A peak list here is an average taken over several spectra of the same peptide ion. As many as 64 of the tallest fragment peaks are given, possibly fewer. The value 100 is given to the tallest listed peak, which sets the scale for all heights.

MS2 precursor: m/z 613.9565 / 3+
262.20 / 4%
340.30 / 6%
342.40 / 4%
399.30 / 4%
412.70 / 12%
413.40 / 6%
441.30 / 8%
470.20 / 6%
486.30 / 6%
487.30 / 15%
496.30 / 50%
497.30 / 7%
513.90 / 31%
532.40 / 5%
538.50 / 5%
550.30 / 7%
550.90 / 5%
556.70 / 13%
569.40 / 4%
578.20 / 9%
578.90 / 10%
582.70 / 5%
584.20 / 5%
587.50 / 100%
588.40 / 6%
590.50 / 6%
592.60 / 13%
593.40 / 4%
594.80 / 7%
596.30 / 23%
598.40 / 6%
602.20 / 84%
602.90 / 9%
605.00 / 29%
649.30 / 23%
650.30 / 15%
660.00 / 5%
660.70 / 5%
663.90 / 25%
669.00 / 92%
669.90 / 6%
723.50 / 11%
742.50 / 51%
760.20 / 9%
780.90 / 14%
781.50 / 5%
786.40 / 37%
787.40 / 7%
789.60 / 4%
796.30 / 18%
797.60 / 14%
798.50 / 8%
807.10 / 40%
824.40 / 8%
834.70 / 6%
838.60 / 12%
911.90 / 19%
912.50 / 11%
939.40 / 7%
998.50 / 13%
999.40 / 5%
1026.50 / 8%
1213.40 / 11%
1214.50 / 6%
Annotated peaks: y2 at 262.20; y3 at 399.30; y4 at 496.30; y6 at 723.50; y7 at 824.40; y7^2 at 412.70; y8 at 939.40; y8^2 at 470.20; y9 at 1026.50; y9^2 at 513.90; y10^2 at 587.50; y11^2 at 669.00; y12^2 at 742.50; y13^2 at 807.10; b4-18 at 486.30; b4-17 at 487.30; b5-18 at 649.30; b6-18 at 796.30; b8-18 at 998.50; b9-18^2 at 550.30; b11-18^2 at 663.90; b13-18^2 at 780.90; b14-18^2 at 838.60; a6 at 786.40; y4+i at 497.30; b8-18+i at 999.40
Suggested sequence: QVEFYFSDTNLPHDK 99%
Theoretical neutral mass: 1838.8475 Da | Bonds covered: 11 of 14 | Species: Schizosaccharomyces pombe | Order not shown by the fragments: Q1-V2, N10-L11, D14-K15

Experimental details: The sample was prepared from Schizosaccharomyces pombe. Fragmented by CID. Fragments were measured at unit resolution, so match them within 0.5 m/z.